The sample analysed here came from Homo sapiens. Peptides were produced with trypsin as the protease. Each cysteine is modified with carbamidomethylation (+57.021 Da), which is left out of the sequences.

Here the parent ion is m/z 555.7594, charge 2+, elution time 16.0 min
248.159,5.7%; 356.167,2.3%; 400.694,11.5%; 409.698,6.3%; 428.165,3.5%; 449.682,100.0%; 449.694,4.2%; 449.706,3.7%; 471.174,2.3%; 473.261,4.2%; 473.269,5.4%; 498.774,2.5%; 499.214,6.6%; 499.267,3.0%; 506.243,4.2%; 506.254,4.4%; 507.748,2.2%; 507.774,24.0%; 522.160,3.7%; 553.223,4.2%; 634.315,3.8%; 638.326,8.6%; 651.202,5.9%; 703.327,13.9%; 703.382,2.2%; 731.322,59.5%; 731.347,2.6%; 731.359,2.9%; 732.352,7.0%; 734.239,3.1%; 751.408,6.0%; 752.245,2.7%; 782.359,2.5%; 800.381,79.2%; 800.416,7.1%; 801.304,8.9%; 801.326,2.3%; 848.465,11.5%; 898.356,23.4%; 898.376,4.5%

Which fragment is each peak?
248.16: y2, 400.69: y7-H3PO4²⁺, 449.68: y7²⁺, 499.21: y8²⁺, 506.24: y4, 522.16: int(PS[Phospho]QE), 634.32: y5, 651.20: int(PS[Phospho]QEE), 703.33: y6-H3PO4, 800.38: y7-H3PO4, 801.30: y6, 898.36: y7

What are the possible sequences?
LVPS[Phospho]QEETK, probability 99%